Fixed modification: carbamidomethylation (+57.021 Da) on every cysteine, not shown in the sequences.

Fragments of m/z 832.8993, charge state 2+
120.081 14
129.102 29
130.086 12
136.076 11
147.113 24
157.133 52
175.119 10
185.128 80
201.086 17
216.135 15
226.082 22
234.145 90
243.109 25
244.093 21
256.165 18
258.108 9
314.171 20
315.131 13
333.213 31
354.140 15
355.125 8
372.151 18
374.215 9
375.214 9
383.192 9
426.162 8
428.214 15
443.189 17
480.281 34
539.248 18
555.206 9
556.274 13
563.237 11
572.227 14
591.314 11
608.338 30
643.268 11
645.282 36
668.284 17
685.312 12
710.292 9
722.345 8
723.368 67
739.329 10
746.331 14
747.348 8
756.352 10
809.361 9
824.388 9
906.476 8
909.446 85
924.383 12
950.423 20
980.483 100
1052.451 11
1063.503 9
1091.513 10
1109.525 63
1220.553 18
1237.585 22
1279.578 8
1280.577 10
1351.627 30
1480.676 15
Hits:
- IAENQEAWDQFVSK [99%]
Formula: C74H109N19O25
Intensity explained: 79%
Labelled peaks: 980.483 [y8], 234.145 [y2], 909.446 [y7], 185.128 [b2], 723.368 [y6], 1109.525 [y9], 157.133 [a2], 480.281 [y4], 333.213 [y3], 608.338 [y5], 1351.627 [y11], 129.102 [y1-H2O], 243.109 [NQ internal], 147.113 [y1], 1237.585 [y10], 226.082 [EN-H2O internal], 244.093 [EN internal], 314.171 [b3], 539.248 [b5-NH3], 1220.553 [y10-NH3], 372.151 [ENQ internal], 443.189 [AENQ internal], 668.284 [b6-NH3], 201.086 [AE internal], 216.135 [y2-H2O], 1480.676 [y12], 428.214 [b4], 354.140 [ENQ-H2O internal], 120.081 [imm(F)], 556.274 [b5], 315.131 [AEN internal], 130.086 [y1-NH3], 685.312 [b6], 591.314 [y5-NH3], 756.352 [b7], 739.329 [b7-NH3], 1091.513 [y9-H2O], 824.388 [prec-NH3^2], 258.108 [QE internal]

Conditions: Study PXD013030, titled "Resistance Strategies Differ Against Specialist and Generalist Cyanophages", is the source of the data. Conditions of this sample: organism: Synechococcus; treatment: cyanophage infection. The sample was digested using trypsin. The fragmentation method was HCD, and the measurements were made on Q Exactive.